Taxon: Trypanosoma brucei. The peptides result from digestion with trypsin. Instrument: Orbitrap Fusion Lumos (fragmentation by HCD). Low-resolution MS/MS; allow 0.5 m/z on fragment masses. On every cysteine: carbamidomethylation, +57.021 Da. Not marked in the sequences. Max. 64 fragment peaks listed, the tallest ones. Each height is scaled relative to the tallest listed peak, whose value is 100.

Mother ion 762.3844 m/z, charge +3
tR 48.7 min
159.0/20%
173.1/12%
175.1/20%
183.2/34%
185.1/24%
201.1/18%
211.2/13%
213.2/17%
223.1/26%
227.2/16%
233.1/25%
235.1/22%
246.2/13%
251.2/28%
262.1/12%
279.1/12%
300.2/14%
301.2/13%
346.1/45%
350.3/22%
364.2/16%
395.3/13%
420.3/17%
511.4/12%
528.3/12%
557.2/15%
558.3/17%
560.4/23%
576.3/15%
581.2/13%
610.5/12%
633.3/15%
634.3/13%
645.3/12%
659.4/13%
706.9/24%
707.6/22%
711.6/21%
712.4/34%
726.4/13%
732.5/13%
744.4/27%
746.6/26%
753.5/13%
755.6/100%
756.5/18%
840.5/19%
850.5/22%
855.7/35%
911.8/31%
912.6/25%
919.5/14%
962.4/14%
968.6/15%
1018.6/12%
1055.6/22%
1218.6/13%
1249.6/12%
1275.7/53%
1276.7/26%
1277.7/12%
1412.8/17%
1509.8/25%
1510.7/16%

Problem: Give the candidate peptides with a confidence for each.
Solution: YSLVLSLPHGYSGAGPEHSSAR, probability 99%

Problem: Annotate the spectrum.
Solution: 755.6 y15^2+, 1275.7 y13, 855.7 y17^2+, 911.8 y18^2+, 251.2 b2, 1276.7 y13 isotope, 223.1 a2, 1509.8 y15, 233.1 b2-H2O, 706.9 y14^2+, 1055.6 y11, 175.1 y1, 840.5 y8, 420.3 y4, 558.3 b5-H2O, 1412.8 y14, 1510.7 y15 isotope, 364.2 b3, 576.3 b5, 557.2 y5, 968.6 y10, 246.2 y2, 1218.6 y12, 659.4 b12^2+, 645.3 b6-H2O, 528.3 y11^2+

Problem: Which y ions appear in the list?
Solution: y1, y2, y4, y5, y8, y10, y11, y12, y13, y14, y15, y17 and y18.

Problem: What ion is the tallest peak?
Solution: m/z 755.6 corresponds to y15^2+, i.e. the last 15 residues (PHGYSGAGPEHSSAR), charge 2+.

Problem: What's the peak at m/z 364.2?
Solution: That's b3 at m/z 364.2, in other words the first 3 residues (YSL), charge 1+.